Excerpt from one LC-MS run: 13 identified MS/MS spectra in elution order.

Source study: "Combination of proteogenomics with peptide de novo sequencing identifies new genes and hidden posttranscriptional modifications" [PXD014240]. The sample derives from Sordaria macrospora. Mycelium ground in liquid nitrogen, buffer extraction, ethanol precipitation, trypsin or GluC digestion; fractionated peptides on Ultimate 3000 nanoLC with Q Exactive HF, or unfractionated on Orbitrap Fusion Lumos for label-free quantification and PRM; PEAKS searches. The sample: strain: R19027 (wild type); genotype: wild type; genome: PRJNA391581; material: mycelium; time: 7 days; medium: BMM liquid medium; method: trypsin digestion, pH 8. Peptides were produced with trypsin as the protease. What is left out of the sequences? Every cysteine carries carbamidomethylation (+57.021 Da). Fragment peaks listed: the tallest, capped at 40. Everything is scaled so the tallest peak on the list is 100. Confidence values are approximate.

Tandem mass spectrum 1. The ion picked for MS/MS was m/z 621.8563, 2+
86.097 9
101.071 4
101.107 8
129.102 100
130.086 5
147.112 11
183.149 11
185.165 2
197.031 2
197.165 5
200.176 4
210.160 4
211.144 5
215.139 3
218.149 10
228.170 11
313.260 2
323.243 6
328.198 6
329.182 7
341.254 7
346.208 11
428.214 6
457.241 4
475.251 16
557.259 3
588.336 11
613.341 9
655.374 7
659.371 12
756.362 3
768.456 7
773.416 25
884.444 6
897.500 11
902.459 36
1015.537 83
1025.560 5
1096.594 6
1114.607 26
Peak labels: 86.097 (imm. L/I); 101.071 (imm. Q); 101.107 (a1); 129.102 (y1-18); 130.086 (y1-17); 147.112 (y1); 200.176 (a2); 210.160 (b2-18); 211.144 (b2-17); 218.149 (y2); 228.170 (b2); 313.260 (a3); 323.243 (b3-18); 328.198 (y3-18); 329.182 (y3-17); 341.254 (b3); 346.208 (y3); 428.214 (internal-IENA); 457.241 (y4-18); 475.251 (y4); 588.336 (y5); 613.341 (prec-17^2+); 655.374 (b6); 659.371 (y6); 768.456 (b7); 773.416 (y7); 884.444 (y8-18); 897.500 (b8); 902.459 (y8); 1015.537 (y9); 1025.560 (b9); 1096.594 (b10); 1114.607 (y10)
Interpretation: KVIENAIEQAK (confidence 0.99)

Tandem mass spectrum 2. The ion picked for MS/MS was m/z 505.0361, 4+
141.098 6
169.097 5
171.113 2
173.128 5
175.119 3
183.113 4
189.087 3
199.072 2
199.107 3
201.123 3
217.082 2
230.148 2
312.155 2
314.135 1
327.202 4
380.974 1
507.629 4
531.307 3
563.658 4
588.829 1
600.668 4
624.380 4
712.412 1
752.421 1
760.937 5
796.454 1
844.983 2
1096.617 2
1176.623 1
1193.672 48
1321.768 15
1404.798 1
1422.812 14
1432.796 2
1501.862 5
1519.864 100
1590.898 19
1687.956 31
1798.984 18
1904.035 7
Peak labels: 169.097 (internal-PA); 171.113 (internal-PT-28); 173.128 (a2); 175.119 (y1); 183.113 (b2-18); 189.087 (internal-SE-28); 199.072 (internal-SE-18); 199.107 (internal-PT); 201.123 (b2); 217.082 (internal-SE); 230.148 (internal-TK); 312.155 (b3-18); 314.135 (internal-SEP); 327.202 (internal-PTK); 588.829 (y11-17^2+); 624.380 (y6); 1096.617 (y10); 1193.672 (y11); 1321.768 (y12); 1404.798 (y13-18); 1422.812 (y13); 1501.862 (y14-18); 1519.864 (y14); 1590.898 (y15); 1687.956 (y16); 1798.984 (y17-18); 1904.035 (y18)
Interpretation: LSEPAPTKPTQSRPAPAIR (confidence 0.99)

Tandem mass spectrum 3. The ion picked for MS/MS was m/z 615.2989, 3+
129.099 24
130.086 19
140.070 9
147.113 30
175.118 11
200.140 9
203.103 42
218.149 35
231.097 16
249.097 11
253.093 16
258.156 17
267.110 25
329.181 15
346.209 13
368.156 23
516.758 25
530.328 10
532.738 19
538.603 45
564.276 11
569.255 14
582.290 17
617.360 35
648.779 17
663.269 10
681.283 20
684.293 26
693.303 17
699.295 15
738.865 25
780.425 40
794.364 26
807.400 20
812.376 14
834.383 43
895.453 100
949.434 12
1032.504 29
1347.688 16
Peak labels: 130.086 (y1-17); 147.113 (y1); 200.140 (y2-18); 203.103 (a2); 218.149 (y2); 231.097 (b2); 249.097 (internal-EH-18); 253.093 (internal-HD); 267.110 (internal-EH); 329.181 (y3-17); 346.209 (y3); 368.156 (b3); 516.758 (y9^2+); 530.328 (y5); 532.738 (b9^2+); 538.603 (y14^3+); 617.360 (y6); 648.779 (b11-18^2+); 681.283 (b6-18); 684.293 (b12-18^2+); 693.303 (b12^2+); 699.295 (b6); 738.865 (y13^2+); 780.425 (y7); 794.364 (b7-18); 807.400 (y14^2+); 812.376 (b7); 895.453 (y8); 949.434 (b8); 1032.504 (y9); 1347.688 (y12)
Interpretation: TEHETTLHDYSALQAK (confidence 0.99)

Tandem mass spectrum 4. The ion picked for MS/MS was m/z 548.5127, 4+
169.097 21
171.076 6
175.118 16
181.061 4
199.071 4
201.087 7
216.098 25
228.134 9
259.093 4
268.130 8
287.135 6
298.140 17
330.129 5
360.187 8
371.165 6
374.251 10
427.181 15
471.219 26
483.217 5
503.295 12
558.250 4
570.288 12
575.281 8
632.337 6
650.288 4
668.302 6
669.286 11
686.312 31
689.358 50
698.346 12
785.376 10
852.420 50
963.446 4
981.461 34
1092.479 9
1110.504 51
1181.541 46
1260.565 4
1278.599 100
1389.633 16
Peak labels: 169.097 (internal-PA); 175.118 (y1); 199.071 (b2-17); 201.087 (internal-AE); 216.098 (b2); 228.134 (internal-QV); 259.093 (internal-EE); 287.135 (internal-TGQ); 298.140 (internal-PAE); 330.129 (internal-AEE); 374.251 (y3); 427.181 (internal-PAEE); 471.219 (internal-PSTGQ); 483.217 (b5-18); 503.295 (y4); 558.250 (b6); 570.288 (internal-PSTGQV); 632.337 (y5); 668.302 (b7-18); 669.286 (b7-17); 686.312 (b7); 689.358 (y6); 785.376 (b8); 852.420 (y7); 963.446 (y8-18); 981.461 (y8); 1110.504 (y9); 1181.541 (y10); 1278.599 (y11); 1389.633 (y12-17)
Interpretation: TNPSTGQVQPAEEYGEEAKR (confidence 0.99)

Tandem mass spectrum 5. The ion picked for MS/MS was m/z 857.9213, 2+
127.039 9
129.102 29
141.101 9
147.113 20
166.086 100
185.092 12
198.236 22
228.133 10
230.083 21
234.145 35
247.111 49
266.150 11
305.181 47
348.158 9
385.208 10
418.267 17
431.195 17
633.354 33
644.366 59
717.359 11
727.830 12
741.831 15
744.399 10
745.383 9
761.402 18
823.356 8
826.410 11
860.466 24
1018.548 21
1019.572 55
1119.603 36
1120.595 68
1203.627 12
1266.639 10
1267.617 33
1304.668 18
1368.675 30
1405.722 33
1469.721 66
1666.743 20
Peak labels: 129.102 (y1-18); 147.113 (y1); 234.145 (y2); 247.111 (b2); 305.181 (y3); 348.158 (b3); 385.208 (b4-64); 418.267 (y4); 431.195 (b4-18); 633.354 (y6); 744.399 (y7-17); 761.402 (y7); 1018.548 (y10); 1119.603 (y11); 1266.639 (y12)
Interpretation: VM[+15.9949]TTM[+15.9949]TGTVQSQIASK (confidence 0.99)

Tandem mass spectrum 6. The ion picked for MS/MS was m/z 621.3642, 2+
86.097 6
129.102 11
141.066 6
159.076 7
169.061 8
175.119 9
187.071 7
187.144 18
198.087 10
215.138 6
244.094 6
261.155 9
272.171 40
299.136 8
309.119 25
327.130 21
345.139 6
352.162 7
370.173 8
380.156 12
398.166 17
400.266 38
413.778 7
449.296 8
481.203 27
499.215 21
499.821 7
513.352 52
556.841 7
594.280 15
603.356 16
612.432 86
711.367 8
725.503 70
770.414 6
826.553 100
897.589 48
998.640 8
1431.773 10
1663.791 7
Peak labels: 86.097 (imm. L/I); 159.076 (a2); 169.061 (b2-18); 175.119 (y1); 187.071 (b2); 187.144 (internal-TI-28); 215.138 (internal-TI); 244.094 (b3); 272.171 (y2); 327.130 (b4-18); 345.139 (b4); 398.166 (b5-18); 400.266 (y3); 413.778 (y7^2+); 449.296 (y8^2+); 499.215 (b6-18); 499.821 (y9^2+); 513.352 (y4); 556.841 (y11^2+); 711.367 (b8-18); 725.503 (y6); 826.553 (y7); 897.589 (y8); 998.640 (y9)
Interpretation: EGGTATIVLKPR (confidence 0.99)

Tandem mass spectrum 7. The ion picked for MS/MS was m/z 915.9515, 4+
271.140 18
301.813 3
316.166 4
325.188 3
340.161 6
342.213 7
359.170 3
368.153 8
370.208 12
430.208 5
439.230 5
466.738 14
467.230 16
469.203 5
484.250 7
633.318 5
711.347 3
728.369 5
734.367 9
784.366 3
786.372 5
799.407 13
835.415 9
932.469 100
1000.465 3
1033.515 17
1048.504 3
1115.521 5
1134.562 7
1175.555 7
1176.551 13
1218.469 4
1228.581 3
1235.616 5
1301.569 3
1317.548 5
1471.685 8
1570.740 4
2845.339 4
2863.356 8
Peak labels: 271.140 (b4); 316.166 (internal-PFA); 340.161 (internal-PNQ); 342.213 (a5); 359.170 (y6-17^2+); 370.208 (b5); 430.208 (internal-NPFA); 466.738 (y8^2+); 467.230 (b6-17); 469.203 (internal-PNQE); 484.250 (b6); 633.318 (y5); 711.347 (b8-17); 728.369 (b8); 734.367 (y6); 799.407 (b9); 835.415 (y7); 932.469 (y8); 1033.515 (y9); 1134.562 (y10); 1235.616 (y11); 2845.339 (y26-17)
Interpretation: GAAAVNPFAPNQETTEISKPATTETTTPTTTEQQK (confidence 0.90)

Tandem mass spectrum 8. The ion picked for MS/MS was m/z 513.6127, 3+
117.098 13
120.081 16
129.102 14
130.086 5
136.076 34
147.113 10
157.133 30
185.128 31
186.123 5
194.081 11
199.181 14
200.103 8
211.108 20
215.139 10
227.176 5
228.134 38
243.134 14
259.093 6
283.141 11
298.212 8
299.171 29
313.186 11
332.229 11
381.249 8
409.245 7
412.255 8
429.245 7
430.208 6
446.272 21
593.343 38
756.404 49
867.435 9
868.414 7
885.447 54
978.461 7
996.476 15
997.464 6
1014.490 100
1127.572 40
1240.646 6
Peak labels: 120.081 (imm. F); 129.102 (y1-18); 130.086 (y1-17); 136.076 (imm. Y); 147.113 (y1); 157.133 (internal-AL-28); 185.128 (internal-AL); 186.123 (internal-GK); 199.181 (internal-LI-28); 200.103 (internal-QA); 211.108 (b2-17); 215.139 (internal-IE-28); 227.176 (internal-LI); 228.134 (b2); 243.134 (internal-IE); 259.093 (internal-EE); 298.212 (internal-ALI); 299.171 (b3); 313.186 (internal-QAL); 332.229 (y3); 412.255 (b4); 429.245 (y4-17); 446.272 (y4); 593.343 (y5); 756.404 (y6); 867.435 (y7-18); 868.414 (y7-17); 885.447 (y7); 996.476 (y8-18); 997.464 (y8-17); 1014.490 (y8); 1127.572 (y9); 1240.646 (y10)
Interpretation: VQALIEEYFNGKK (confidence 0.99)

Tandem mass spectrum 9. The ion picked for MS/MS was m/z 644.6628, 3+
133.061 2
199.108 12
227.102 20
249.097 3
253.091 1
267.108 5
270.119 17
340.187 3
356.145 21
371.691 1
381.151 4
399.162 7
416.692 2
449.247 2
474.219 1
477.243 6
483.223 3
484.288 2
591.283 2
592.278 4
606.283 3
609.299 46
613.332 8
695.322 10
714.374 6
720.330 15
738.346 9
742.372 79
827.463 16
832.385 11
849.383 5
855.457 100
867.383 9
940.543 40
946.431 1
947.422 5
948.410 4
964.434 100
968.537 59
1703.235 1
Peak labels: 133.061 (y1); 199.108 (internal-PE-28); 227.102 (internal-PE); 249.097 (internal-EH-18); 253.091 (y2-17); 267.108 (internal-EH); 270.119 (y2); 340.187 (internal-LPE); 356.145 (internal-PEE); 371.691 (b6^2+); 381.151 (y3-18); 399.162 (y3); 477.243 (internal-PIEH); 484.288 (b4); 591.283 (y5-18); 592.278 (y5-17); 609.299 (y5); 613.332 (b5); 695.322 (internal-PEEPIE); 714.374 (a6); 720.330 (y6-18); 738.346 (y6); 742.372 (b6); 827.463 (a7); 855.457 (b7); 867.383 (y7); 940.543 (a8); 946.431 (y8-18); 964.434 (y8); 968.537 (b8)
Interpretation: VREVEELLPEEPIEHN (confidence 0.99)

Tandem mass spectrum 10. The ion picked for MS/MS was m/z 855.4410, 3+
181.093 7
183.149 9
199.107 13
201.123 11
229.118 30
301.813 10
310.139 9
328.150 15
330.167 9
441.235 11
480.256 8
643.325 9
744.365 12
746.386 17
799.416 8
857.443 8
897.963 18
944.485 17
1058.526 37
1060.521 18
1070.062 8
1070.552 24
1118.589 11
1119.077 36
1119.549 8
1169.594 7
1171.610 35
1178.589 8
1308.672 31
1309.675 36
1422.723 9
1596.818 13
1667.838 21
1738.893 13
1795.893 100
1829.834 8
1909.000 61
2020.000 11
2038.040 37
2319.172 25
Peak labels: 201.123 (a2); 229.118 (b2); 310.139 (internal-PTE-18); 328.150 (internal-PTE); 330.167 (b3); 441.235 (internal-PTEL); 480.256 (y4); 643.325 (y5); 744.365 (y6); 746.386 (y13-17^2+); 857.443 (y7); 897.963 (y17^2+); 944.485 (y8); 1058.526 (y9); 1171.610 (y10); 1308.672 (y11); 1309.675 (y11 M+1); 2020.000 (y19-17); 2319.172 (b22)
Interpretation: LDTPTELGAASSLHLNSLTYSFAR (confidence 0.99)

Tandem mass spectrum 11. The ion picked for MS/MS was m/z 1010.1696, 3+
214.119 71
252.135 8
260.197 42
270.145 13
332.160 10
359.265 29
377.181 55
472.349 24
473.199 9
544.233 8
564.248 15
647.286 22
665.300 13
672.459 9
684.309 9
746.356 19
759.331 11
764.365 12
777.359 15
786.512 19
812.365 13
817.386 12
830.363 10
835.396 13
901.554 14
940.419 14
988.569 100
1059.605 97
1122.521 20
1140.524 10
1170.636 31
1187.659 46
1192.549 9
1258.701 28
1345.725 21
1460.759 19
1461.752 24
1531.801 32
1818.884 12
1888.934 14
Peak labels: 214.119 (b2); 252.135 (internal-PAT-18); 260.197 (y2); 270.145 (internal-PAT); 332.160 (internal-YPA); 359.265 (y3); 377.181 (b3); 472.349 (y4); 564.248 (internal-PATMY); 665.300 (internal-PATMYT); 672.459 (y6); 777.359 (b7); 786.512 (y7); 940.419 (b8); 988.569 (y9); 1059.605 (y10); 1122.521 (b10-18); 1140.524 (b10); 1170.636 (y11-17); 1187.659 (y11); 1258.701 (y12); 1345.725 (y13); 1460.759 (y14); 1461.752 (y14 M+1); 1531.801 (y15); 1888.934 (y19)
Interpretation: NVYPATMYTVAGTQADSAQASDNSLLVIK (confidence 0.99)

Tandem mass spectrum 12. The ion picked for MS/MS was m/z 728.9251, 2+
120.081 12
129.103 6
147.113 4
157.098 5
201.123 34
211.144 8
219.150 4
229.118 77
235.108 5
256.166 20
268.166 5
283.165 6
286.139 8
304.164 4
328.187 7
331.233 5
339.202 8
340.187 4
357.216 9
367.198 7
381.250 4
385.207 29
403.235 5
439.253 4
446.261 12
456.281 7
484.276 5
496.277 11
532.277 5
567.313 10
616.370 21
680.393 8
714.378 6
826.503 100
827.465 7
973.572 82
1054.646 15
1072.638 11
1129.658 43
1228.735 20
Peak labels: 120.081 (imm. F); 129.103 (y1-18); 147.113 (y1); 157.098 (internal-VG); 201.123 (a2); 211.144 (internal-PI); 229.118 (b2); 256.166 (internal-VGV); 268.166 (internal-PIG); 286.139 (internal-EVG); 304.164 (internal-GVF); 328.187 (b3); 331.233 (y3); 357.216 (a4); 367.198 (b4-18); 381.250 (internal-PIGI); 385.207 (b4); 403.235 (internal-VGVF); 446.261 (y4); 456.281 (a5); 484.276 (b5); 496.277 (internal-PIGID); 567.313 (internal-PIGIDA); 616.370 (y6); 826.503 (y8); 973.572 (y9); 1072.638 (y10); 1129.658 (y11); 1228.735 (y12)
Interpretation: VEVGVFPIGIDAIK (confidence 0.99)

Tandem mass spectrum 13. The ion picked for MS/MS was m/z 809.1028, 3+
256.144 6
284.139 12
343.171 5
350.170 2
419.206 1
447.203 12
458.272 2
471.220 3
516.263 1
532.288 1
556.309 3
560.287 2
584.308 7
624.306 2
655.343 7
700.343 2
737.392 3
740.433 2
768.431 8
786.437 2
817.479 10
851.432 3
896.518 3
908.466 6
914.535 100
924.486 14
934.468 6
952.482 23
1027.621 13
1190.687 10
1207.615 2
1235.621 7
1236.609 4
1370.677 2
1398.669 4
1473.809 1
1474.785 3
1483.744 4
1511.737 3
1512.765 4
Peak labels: 256.144 (internal-PW-28); 284.139 (internal-PW); 343.171 (b3); 447.203 (internal-PWY); 471.220 (internal-PPEF); 516.263 (b11-18^2+); 560.287 (internal-PWYI); 584.308 (internal-PPEFI); 624.306 (b6); 655.343 (internal-PPEFIA); 737.392 (b7); 817.479 (y7); 851.432 (b9); 896.518 (y8-18); 914.535 (y8); 924.486 (a10); 934.468 (b10-18); 952.482 (b10); 1027.621 (y9); 1190.687 (y10); 1207.615 (a12); 1235.621 (b12); 1370.677 (a13); 1398.669 (b13); 1473.809 (y12); 1511.737 (b14)
Interpretation: ARDPPSIGGTPWYIPPEFIALK (confidence 0.90)